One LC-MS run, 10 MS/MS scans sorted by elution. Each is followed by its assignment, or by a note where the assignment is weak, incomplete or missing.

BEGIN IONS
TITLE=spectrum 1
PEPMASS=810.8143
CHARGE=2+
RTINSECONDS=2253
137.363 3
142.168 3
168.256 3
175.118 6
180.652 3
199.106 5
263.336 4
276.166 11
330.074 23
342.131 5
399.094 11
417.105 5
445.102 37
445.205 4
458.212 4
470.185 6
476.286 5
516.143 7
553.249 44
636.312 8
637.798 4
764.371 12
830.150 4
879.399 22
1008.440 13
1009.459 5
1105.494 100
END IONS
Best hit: C[+39.9949]DADAPEDQC[+57.0215]TVTR
How sure: 0.70
Labelled peaks: 1105.494 y9; 553.249 y9++; 445.102 b4; 330.074 b3; 879.399 y7; 1008.440 y8; 764.371 y6; 276.166 y2; 636.312 y5; 516.143 b5; 470.185 internal PEDQ; 175.118 y1; 342.131 internal PED; 417.105 a4; 476.286 y4

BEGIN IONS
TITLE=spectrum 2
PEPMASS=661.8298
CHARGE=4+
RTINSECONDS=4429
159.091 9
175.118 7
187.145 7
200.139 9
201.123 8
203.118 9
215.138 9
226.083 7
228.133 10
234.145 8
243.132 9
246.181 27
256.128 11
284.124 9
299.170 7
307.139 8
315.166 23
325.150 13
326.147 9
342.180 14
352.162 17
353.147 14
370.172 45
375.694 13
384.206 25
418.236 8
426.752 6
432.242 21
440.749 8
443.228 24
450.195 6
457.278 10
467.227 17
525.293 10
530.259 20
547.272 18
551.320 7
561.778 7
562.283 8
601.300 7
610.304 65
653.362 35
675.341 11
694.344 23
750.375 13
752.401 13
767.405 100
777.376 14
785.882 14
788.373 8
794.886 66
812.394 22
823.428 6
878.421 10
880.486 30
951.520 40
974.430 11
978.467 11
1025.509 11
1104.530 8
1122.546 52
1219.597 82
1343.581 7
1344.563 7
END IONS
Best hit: unassigned

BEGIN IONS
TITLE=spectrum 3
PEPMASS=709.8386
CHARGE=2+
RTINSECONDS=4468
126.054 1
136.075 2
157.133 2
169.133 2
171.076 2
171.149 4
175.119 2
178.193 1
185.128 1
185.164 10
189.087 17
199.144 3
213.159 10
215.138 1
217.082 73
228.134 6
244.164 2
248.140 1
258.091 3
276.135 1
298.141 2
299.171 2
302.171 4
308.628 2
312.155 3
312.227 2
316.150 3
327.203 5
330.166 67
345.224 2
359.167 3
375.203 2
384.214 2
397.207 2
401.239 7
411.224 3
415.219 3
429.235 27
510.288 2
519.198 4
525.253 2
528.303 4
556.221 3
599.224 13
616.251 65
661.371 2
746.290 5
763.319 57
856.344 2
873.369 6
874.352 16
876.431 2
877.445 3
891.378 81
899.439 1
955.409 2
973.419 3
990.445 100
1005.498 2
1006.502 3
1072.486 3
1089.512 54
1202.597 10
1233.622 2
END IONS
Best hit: SEIVVQFPC[+57.0215]SD[-18.0106]R
How sure: 0.70
Runners-up: SEIVVQFPC[+57.0215]S[-18.0106]DR, probability 0.20
Same sequence; the site is what is uncertain.
Labelled peaks (best match): 990.445 y8; 891.378 y7; 217.082 b2; 330.166 b3; 616.251 y5; 763.319 y6; 1089.512 y9; 429.235 b4; 189.087 a2; 874.352 y7-NH3; 599.224 y5-NH3; 213.159 internal IV; 185.164 internal IV-CO; 1202.597 y10; 401.239 a4; 228.134 internal VQ; 873.369 y7-H2O; 746.290 y6-NH3; 327.203 internal VVQ; 171.149 internal VV-CO; 519.198 y4; 302.171 a3; 528.303 b5; 199.144 internal VV; 312.155 b3-H2O; 359.167 y3; 411.224 b4-H2O; 258.091 internal PC[+57.0215]; 1072.486 y9-NH3; 973.419 y8-NH3; 510.288 b5-H2O; 312.227 internal IVV; 375.203 internal VQF; 175.119 y1; 248.140 internal QF-CO; 276.135 internal QF

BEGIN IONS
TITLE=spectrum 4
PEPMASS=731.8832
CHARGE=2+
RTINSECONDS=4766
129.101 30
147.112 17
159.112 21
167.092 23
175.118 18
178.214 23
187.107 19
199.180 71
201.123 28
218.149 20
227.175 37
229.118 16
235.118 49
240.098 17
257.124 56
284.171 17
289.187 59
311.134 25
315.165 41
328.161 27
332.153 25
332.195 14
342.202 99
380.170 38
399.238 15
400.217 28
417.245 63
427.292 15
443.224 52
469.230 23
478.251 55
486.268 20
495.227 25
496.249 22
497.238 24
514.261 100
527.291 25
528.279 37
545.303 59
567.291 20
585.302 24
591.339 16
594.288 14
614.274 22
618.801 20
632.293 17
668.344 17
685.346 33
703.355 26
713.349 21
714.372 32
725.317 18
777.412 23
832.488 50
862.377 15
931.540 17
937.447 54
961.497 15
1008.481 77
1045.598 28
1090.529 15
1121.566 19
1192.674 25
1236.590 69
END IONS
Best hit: LLDIAC[+57.0215]WIH[+57.0215]HK
How sure: 0.75
Labelled peaks: 342.202 b3; 1008.481 y7; 199.180 a2; 1236.590 y9; 478.251 y3; 937.447 y6; 227.175 b2; 129.101 y1-H2O; 777.412 y5; 469.230 y6++; 618.801 y9++; 1121.566 y8; 668.344 b6-H2O; 284.171 y2; 147.112 y1; 591.339 y4

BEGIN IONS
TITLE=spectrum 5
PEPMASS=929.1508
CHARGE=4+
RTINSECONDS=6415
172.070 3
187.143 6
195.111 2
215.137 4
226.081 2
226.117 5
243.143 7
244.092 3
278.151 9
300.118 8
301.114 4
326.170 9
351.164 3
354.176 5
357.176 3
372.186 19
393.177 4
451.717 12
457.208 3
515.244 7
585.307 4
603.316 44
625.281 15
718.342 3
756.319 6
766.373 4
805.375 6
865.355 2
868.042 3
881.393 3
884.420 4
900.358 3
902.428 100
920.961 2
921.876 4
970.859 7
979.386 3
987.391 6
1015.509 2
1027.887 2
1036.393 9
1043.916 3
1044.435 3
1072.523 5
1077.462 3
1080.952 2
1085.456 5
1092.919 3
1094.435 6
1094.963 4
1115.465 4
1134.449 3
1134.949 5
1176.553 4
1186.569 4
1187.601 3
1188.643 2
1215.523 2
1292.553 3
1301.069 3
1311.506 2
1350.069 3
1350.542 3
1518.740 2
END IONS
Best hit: NKEPS[+79.9663]EVDDAEDKC[+57.0215]ENMITIENGIPSDPLDMK
How sure: 0.95
Labelled peaks: 902.428 y8; 603.316 y5; 372.186 b3; 625.281 internal PSDPLD; 451.717 y8++; 278.151 y2; 326.170 internal DPL; 1036.393 b17++; 300.118 internal PSD; 970.859 b16++; 243.143 b2; 187.143 internal IT-CO; 805.375 y7; 987.391 b17-H3PO4++; 1134.949 b19-NH3++; 354.176 b3-H2O; 1072.523 y10; 226.117 b2-NH3; 301.114 internal ENG; 1186.569 y11; 921.876 b16-H3PO4++; 393.177 y3; 585.307 y5-H2O; 215.137 internal IT; 884.420 y8-H2O; 766.373 b7-H3PO4; 172.070 internal NG; 1134.449 b19-H2O++; 900.358 b23+++; 1301.069 b23-H3PO4++; 351.164 y6-NH3++; 718.342 y6; 244.092 internal EN; 979.386 b8; 881.393 b8-H3PO4; 1092.919 b18++; 457.208 internal PLDM; 357.176 internal IEN; 1215.523 b21-H3PO4++; 226.081 internal EN-H2O; 1015.509 y9; 1027.887 b17-NH3++

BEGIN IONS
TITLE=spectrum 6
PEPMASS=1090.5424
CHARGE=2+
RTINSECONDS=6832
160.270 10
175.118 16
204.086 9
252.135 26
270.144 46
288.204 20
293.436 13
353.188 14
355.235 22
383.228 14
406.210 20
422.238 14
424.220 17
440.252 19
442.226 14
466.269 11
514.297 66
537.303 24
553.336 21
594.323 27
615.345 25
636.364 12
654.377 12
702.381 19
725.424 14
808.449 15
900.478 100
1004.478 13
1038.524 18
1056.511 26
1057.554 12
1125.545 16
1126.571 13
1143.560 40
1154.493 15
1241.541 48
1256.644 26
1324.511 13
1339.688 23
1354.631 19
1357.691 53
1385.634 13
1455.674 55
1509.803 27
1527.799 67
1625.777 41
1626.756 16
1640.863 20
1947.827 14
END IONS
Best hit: TAPTALGITLSSS[+79.9663]PTSTPELR
How sure: 0.85
Runners-up: TAPTALGITLSS[+79.9663]SPTSTPELR, probability 0.10
Same sequence; the site is what is uncertain.
Labelled peaks (best match): 900.478 y8; 1527.799 y15-H3PO4; 514.297 y4; 1455.674 y13; 1357.691 y13-H3PO4; 1241.541 y11; 270.144 b3; 1625.777 y15; 1143.560 y11-H3PO4; 594.323 b7-H2O; 1256.644 y12-H3PO4; 252.135 b3-H2O; 615.345 y5; 537.303 b6-H2O; 355.235 internal ALGI; 553.336 internal PTALGI; 1640.863 y16-H3PO4; 288.204 y2; 702.381 y6; 440.252 internal PTALG; 1354.631 y12; 424.220 b5-H2O; 175.118 y1; 1154.493 y10; 808.449 b9-H2O; 383.228 internal PTAL; 353.188 b4-H2O; 725.424 b8; 442.226 b5

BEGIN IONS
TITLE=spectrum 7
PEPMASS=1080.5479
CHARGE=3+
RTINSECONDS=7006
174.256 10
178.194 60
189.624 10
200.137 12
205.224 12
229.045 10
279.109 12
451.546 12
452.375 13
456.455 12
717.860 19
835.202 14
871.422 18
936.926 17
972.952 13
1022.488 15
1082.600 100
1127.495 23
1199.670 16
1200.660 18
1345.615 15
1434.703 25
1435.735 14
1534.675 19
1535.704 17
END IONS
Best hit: GFGFSTIPAENTVLLGSIPC[+57.0215]NVTSSSENVIK isolated at M+1
How sure: 0.40
Runners-up: RTLFYSSPLLGPSSTSEAVGSSSPRNGLQDK isolated at M+1, probability 0.05
More than one sequence is compatible with the scan.
Labelled peaks (best match): 1434.703 b14; 717.860 y13++

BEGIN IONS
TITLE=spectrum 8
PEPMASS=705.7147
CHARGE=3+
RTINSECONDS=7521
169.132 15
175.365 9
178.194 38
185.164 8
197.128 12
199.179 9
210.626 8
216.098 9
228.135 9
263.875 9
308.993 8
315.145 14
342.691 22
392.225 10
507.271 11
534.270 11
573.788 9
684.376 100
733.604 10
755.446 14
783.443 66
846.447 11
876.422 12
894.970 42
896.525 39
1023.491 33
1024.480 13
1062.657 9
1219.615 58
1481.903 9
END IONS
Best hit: RISVNNVLPVFDNLMQQK
How sure: 0.90
Labelled peaks: 684.376 b6; 783.443 b7; 1219.615 y10; 896.525 b8; 1023.491 y8; 342.691 b6++; 169.132 internal PV-CO; 755.446 a7; 876.422 y7; 197.128 internal PV; 534.270 y4; 392.225 b7++; 228.135 internal NL

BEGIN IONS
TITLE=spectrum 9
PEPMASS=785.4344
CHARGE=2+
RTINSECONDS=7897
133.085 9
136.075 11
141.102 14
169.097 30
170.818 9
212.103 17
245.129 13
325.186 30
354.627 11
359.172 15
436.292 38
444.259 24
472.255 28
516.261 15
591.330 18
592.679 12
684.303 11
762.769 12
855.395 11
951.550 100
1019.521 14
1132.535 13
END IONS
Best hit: FPNLFPPLKPETVA
How sure: 0.90
Labelled peaks: 951.550 y9; 436.292 internal PPLK; 325.186 internal PNL; 472.255 b4; 444.259 a4; 359.172 b3; 516.261 y5; 245.129 b2

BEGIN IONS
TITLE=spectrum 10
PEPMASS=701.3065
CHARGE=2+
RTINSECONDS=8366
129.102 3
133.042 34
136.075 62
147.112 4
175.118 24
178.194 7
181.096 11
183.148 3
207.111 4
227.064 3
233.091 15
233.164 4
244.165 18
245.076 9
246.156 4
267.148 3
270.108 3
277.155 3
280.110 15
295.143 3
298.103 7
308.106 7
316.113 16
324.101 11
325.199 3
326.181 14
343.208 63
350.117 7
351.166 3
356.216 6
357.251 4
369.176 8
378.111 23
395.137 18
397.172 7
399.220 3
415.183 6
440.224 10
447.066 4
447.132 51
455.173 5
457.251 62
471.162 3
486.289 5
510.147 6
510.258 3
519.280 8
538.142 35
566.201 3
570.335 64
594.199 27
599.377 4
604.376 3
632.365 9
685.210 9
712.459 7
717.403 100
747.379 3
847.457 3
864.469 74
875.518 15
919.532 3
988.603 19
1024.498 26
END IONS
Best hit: C[+39.9949]AYC[+57.0215]FFLNPAR
How sure: 0.70
Labelled peaks: 717.403 y6; 864.469 y7; 570.335 y5; 343.208 y3; 136.075 imm(Y); 457.251 y4; 538.142 b4; 133.042 imm(C(cam)); 1024.498 y8; 175.118 y1; 378.111 b3; 395.137 internal AYC[+57.0215]; 280.110 internal C[+57.0215]F-CO; 326.181 y3-NH3; 324.101 internal YC[+57.0215]; 440.224 y4-NH3; 685.210 b5; 308.106 internal C[+57.0215]F; 350.117 a3; 510.147 a4; 455.173 internal C[+57.0215]FF; 246.156 y2; 267.148 internal FF-CO; 325.199 y3-H2O; 295.143 internal FF; 277.155 y5-NH3++

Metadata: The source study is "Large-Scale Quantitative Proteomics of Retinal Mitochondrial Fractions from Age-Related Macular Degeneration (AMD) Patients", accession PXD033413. The sample was taken from Homo sapiens. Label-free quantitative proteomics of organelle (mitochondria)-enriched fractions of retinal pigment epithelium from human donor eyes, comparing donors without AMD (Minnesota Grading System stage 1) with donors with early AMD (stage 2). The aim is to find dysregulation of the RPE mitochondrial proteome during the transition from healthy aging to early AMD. Conditions of this sample: material: retinal pigment epithelium, organelle-enriched fraction; clinical group: no AMD (Minnesota Grading System stage 1). The proteins underwent trypsin digestion. Data were collected on Orbitrap Fusion Lumos.